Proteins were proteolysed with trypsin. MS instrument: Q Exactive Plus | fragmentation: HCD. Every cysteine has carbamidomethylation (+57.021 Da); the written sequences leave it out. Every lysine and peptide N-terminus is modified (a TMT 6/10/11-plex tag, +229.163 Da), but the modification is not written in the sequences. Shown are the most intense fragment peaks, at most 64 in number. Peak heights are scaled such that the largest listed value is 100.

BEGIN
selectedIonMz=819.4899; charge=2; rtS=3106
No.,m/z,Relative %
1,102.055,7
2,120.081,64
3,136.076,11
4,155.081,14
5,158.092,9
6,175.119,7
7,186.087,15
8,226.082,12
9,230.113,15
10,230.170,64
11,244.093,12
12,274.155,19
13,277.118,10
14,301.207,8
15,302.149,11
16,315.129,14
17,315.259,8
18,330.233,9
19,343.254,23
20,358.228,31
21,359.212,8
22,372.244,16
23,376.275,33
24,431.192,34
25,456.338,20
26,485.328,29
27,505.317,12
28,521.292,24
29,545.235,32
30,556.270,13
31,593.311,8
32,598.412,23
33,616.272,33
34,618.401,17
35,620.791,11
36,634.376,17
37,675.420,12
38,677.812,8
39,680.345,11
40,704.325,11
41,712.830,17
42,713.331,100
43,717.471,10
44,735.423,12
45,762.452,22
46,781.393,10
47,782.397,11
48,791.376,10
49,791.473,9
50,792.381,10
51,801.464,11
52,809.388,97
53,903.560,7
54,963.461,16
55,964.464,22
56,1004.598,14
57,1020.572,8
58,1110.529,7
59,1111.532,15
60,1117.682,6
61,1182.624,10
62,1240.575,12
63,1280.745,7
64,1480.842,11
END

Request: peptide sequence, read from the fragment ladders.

Since the precursor at m/z 819.4899 has charge 2+, its neutral mass is 1636.965 Da.

y series read C-terminus first; origin at water plus a proton (19.018):
y1 376.275: +357.257 = K(+229.16)
y2 505.317: +129.042 = E
y3 618.401: +113.084 = L/I
y4 717.471: +99.070 = V
y6 1004.598: +287.127 = a gap consistent with M + R, or T + W
y7 1117.682: +113.084 = L/I
y8 1280.745: +163.063 = Y
Step from the final y ion to the whole peptide (MH+): 357.23 = Q with the terminal +229.16

The b series is read from the N-terminus and starts from a proton (1.007):
b1 358.228: +357.221 = Q with the terminal +229.16
b2 521.292: +163.064 = Y
b3 634.376: +113.084 = L/I
b4 735.423: +101.047 = T
b6 1020.572: +285.149 = a gap consistent with E + R, or V + W
MH+ less water exceeds the last b ion by 599.39, corresponding to an unassigned stretch

Joining the ladders at b 735.423 and y 717.471: 186.09 = W

The spectrum is assigned to QYITWVLEK, calculated mass 1636.959 Da. Telling L from I takes more than these masses.

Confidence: almost certain
Peak assignments:
- imm. E, 102.055
- imm. Y, 136.076
- cleaved tag, 230.170
- a1, 330.233
- b1, 358.228
- y1, 376.275
- y2, 505.317
- b2, 521.292
- y3, 618.401
- b3, 634.376
- y4, 717.471
- b4, 735.423
- y6, 1004.598
- b6, 1020.572
- y7, 1117.682
- y8, 1280.745